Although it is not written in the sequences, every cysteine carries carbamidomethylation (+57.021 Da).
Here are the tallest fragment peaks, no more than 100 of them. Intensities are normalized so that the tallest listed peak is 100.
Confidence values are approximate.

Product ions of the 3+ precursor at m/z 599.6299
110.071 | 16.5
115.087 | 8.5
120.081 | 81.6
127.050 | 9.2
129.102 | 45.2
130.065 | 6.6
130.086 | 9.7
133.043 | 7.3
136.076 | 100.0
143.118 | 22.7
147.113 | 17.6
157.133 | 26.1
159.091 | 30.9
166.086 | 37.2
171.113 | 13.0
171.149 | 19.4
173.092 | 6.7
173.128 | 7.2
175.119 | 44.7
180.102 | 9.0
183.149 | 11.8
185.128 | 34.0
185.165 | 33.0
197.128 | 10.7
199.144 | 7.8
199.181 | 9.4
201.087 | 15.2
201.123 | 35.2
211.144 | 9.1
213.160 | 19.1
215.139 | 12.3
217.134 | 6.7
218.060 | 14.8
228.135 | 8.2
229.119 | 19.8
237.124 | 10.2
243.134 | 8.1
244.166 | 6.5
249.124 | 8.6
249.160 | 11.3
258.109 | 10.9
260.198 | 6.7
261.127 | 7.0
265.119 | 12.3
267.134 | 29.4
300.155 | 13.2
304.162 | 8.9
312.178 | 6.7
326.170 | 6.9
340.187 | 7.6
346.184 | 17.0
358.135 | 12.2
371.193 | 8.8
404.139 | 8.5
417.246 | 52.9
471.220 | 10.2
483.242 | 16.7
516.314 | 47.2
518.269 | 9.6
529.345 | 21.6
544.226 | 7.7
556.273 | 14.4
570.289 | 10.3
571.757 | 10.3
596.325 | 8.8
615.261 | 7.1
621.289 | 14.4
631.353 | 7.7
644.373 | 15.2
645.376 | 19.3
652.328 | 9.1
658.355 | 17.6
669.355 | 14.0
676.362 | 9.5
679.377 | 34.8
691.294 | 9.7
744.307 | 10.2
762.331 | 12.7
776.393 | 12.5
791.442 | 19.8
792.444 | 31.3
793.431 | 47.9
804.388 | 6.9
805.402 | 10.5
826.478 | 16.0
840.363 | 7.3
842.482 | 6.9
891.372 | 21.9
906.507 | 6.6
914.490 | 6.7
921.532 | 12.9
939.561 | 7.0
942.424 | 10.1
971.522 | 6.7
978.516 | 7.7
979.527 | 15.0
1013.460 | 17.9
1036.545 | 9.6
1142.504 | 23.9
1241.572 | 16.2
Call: FPTDTEAELNYVLER 99%
Calculated mass: 1795.8628 Da | Mass error: +2.8 ppm | Explained intensity: 27% | Bond coverage: 8 of 14 | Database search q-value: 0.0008 | Order not shown by the fragments: F1-E6, L9-N10
Fragment ions: F immonium at 120.081, Y immonium at 136.076, y1 at 175.119, a2 at 217.134, y2 at 304.162, y3 at 417.246, y4 at 516.314, int(PTDTE) at 544.226, int(PTDTEA) at 615.261, y5 at 679.377, b6 at 691.294, b7 at 762.331, y6-NH3 at 776.393, b8 at 891.372, y7 at 906.507

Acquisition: Cleaved with trypsin. MS2 spectra: HCD, acquired on Orbitrap Exploris 480.